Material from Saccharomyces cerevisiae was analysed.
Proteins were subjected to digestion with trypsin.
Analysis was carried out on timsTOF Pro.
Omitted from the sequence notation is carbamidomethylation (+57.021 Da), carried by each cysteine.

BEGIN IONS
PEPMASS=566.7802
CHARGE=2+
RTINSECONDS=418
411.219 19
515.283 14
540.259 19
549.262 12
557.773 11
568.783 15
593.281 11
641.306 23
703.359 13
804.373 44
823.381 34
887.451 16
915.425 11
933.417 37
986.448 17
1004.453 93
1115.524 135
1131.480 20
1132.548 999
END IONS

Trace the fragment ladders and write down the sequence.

The precursor appears at m/z 566.7802 with charge 2+; its neutral mass is 1131.546 Da.

y ions, from the C-terminus, starting at water plus a proton (19.018):
y 411.219: +392.201 = a stretch of undetermined residues
y 540.259: +129.040 = E
y 641.306: +101.047 = T
y 804.373: +163.067 = Y
y 933.417: +129.044 = E
y 1004.453: +71.036 = A
End of the y ladder to MH+: 128.10 = K

b series | from N-terminus | start H+ (1.007):
b 593.281: +592.274 = a stretch of undetermined residues
b 823.381: +230.100 = possibly E + T, or M + V
b 986.448: +163.067 = Y
Delta (MH+ - H2O - last b): 128.09 = K

Across the two ladders, b 823.381 to the complement of y 411.219: 101.04 = T

The peptide matched here is KAEYTETYK; its mass is calculated as 1131.545 Da.

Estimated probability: 99%
Assigned peaks:
| m/z | ion |
|---|---|
| 411.219 | y3 |
| 540.259 | y4 |
| 557.773 | prec-H2O^2 |
| 593.281 | b5 |
| 641.306 | y5 |
| 804.373 | y6 |
| 823.381 | b7 |
| 915.425 | y7-H2O |
| 933.417 | y7 |
| 986.448 | b8 |
| 1004.453 | y8 |
| 1132.548 | prec |